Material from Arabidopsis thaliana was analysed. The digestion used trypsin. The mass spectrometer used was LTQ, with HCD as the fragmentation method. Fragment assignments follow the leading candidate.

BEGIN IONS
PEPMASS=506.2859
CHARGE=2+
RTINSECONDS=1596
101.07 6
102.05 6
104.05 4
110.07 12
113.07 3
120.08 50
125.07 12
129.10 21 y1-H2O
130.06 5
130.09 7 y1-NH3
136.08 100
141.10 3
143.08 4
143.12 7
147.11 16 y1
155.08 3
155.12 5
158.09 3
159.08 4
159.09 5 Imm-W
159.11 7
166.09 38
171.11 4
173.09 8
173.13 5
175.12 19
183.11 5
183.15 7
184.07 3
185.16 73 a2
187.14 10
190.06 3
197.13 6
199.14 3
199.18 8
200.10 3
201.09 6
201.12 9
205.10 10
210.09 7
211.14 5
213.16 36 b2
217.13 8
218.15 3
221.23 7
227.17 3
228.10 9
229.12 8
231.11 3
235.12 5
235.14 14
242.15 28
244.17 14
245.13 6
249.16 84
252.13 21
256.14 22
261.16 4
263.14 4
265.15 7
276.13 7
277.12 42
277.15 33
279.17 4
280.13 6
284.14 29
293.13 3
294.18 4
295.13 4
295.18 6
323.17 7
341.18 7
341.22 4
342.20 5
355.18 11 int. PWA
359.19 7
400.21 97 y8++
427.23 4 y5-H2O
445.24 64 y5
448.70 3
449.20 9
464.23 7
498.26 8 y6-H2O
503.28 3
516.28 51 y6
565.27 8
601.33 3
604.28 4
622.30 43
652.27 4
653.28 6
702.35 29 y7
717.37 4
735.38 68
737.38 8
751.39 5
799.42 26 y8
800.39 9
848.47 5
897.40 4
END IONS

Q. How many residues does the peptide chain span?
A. It contains 10 residues.

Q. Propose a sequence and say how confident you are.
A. {"IVPWAPGGSK": "99%"}

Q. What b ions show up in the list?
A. b2.

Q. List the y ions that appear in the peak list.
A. y1, y5, y6, y7 and y8.

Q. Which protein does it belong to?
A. NADH dehydrogenase [ubiquinone] 1 beta subcomplex subunit 9 (CIB22, Q945M1), residues 85 to 94 (other genes whose proteins hold it: 2).

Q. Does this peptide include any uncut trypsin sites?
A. None.